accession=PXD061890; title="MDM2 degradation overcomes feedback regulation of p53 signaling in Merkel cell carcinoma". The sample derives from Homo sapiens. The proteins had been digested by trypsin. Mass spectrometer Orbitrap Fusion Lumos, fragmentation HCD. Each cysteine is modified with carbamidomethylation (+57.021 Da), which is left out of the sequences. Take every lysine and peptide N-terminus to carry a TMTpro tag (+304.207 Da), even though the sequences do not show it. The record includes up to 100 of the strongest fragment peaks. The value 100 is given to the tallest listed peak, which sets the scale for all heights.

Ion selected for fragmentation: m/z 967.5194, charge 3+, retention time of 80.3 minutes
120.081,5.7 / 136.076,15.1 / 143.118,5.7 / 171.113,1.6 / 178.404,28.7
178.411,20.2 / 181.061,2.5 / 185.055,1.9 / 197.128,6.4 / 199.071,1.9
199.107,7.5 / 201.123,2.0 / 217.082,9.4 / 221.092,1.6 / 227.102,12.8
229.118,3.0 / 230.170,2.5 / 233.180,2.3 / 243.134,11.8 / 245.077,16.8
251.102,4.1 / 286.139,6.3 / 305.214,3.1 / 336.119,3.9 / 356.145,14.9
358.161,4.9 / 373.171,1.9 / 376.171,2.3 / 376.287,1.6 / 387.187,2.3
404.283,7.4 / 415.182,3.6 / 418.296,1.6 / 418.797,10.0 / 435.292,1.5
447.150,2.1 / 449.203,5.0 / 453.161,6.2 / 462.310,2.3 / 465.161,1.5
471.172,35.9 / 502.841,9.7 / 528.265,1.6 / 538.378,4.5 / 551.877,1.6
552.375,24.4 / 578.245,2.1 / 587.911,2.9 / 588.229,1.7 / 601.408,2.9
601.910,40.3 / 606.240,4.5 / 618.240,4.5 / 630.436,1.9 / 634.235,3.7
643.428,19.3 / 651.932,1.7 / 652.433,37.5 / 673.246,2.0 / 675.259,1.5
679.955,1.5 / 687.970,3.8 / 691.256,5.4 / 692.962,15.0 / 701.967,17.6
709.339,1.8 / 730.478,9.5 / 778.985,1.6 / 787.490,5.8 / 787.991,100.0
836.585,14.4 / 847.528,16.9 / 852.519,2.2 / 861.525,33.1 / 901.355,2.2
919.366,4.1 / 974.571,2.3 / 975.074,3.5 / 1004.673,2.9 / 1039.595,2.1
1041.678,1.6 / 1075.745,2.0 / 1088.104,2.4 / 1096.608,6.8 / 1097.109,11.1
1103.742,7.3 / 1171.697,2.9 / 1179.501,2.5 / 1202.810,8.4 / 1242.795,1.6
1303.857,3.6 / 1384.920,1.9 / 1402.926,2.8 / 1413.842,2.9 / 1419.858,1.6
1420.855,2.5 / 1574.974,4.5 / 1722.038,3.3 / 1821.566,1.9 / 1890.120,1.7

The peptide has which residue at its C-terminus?
Leucine or isoleucine (L/I)

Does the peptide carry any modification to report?
No modification to report.

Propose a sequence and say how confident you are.
VKPAVVTVGDFPEEDYGLDEI
Posterior probability: 99%
Other contenders: n/a

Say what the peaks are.
120.081  imm F
136.076  imm Y
143.118  int. AV-CO
171.113  int. AV
199.107  int. PE-CO
201.123  int. VT
217.082  int. ED-CO
221.092  int. YG
227.102  int. PE
229.118  int. LD
243.134  y2-H2O
245.077  int. ED
286.139  int. GLD
305.214  whole tag
336.119  int. DYG
356.145  int. PEE
358.161  y3-H2O
373.171  int. TVGD
376.171  y3
376.287  a1
404.283  b1
415.182  int. GLDE
418.797  b2^2
449.203  int. DYGL
465.161  int. EDYG
471.172  int. PEED
502.841  b4^2
528.265  y5-H2O
552.375  b5^2
601.910  b6^2
634.235  int. PEEDY
643.428  b7-H2O^2
652.433  b7^2
691.256  int. PEEDYG
692.962  b8-H2O^2
701.967  b8^2
709.339  y6
730.478  b9^2
778.985  b10-H2O^2
787.991  b10^2
836.585  b2
852.519  b11-H2O^2
861.525  b11^2
974.571  b13^2
975.074  b13^2 13C
1004.673  b4
1075.745  a5
1096.608  b15^2
1097.109  b15^2 13C
1103.742  b5
1179.501  y10
1202.810  b6
1303.857  b7
1384.920  b8-H2O
1402.926  b8
1574.974  b10
1722.038  b11

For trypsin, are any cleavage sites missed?
The peptide contains none.

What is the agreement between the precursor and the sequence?
We calculate m/z 967.5190, so the error is +0.4 ppm.

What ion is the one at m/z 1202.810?
m/z 1202.810 = b6; the first 6 residues (VKPAVV), charge 1+.

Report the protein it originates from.
Tubulin-folding cofactor B (TBCB, Q99426), residues 224 to 244.